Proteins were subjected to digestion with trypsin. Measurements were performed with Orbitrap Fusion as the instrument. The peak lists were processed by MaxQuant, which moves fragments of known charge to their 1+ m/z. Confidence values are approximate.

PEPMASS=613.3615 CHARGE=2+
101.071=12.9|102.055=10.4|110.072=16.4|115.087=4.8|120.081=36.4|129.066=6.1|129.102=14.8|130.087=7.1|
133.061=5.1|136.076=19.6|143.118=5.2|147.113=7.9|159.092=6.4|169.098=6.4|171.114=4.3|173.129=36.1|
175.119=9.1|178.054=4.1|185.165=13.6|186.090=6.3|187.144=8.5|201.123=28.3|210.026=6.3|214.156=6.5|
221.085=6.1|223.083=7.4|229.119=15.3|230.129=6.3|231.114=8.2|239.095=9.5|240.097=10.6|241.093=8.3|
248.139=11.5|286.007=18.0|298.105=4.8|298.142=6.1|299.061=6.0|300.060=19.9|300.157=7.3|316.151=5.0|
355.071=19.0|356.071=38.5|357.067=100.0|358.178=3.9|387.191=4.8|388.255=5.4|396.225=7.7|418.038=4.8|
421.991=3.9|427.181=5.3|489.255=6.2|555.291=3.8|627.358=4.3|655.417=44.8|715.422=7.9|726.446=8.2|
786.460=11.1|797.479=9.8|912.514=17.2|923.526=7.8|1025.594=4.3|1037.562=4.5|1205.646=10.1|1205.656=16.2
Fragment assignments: y1 at 147.113 | y3 at 388.255 | y6 at 655.417 | y7 at 726.446 | y8 at 797.479 | y9 at 912.514 | y10 at 1025.594 | b2 at 201.123 | y1-H2O at 129.102 | y1-NH3 at 130.087 | a2 at 173.129 | SLD-H2O internal at 298.142 | LDA internal at 300.157 | SLD internal at 316.151 | PAVQ internal at 396.225 | Imm-Q at 101.071
First choice: ISLDAAPAVQLK (0.99)
Explained intensity: 29%
Backbone bonds with an ion: 7 of 11
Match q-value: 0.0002
Neutral mass: 1224.708 Da